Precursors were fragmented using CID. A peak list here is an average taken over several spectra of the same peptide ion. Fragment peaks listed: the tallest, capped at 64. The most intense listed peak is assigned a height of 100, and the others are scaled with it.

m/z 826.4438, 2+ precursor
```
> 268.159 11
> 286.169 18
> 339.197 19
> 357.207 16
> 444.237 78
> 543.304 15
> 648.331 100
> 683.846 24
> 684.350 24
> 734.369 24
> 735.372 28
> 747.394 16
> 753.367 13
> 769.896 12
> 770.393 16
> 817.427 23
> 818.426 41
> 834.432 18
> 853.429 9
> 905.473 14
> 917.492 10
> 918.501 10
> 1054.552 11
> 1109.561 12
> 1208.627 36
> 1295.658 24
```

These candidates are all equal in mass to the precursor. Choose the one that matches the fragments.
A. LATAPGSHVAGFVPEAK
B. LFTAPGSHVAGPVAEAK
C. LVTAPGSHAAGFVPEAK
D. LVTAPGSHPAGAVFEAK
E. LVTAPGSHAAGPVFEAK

A fits best. Compare the matched b and y ions: 19 for A, 2 for B, 10 for C, 2 for D and 6 for E.

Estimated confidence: 99%
Interpreted peaks: 444.237 y4 | 543.304 y5 | 747.394 y7 | 818.426 y8 | 917.492 y9 | 1054.552 y10 | 1295.658 y13 | 648.331 y13(2+) | 683.846 y14(2+) | 734.369 y15(2+) | 769.896 y16(2+) | 286.169 b3 | 357.207 b4 | 735.372 b8 | 834.432 b9 | 905.473 b10 | 1109.561 b12 | 1208.627 b13 | 753.367 b16(2+) | 268.159 b3-H2O | 339.197 b4-H2O | 817.427 precursor-H2O(2+) | 684.350 y14(2+) M+1 | 770.393 y16(2+) M+1 | 918.501 y9 M+1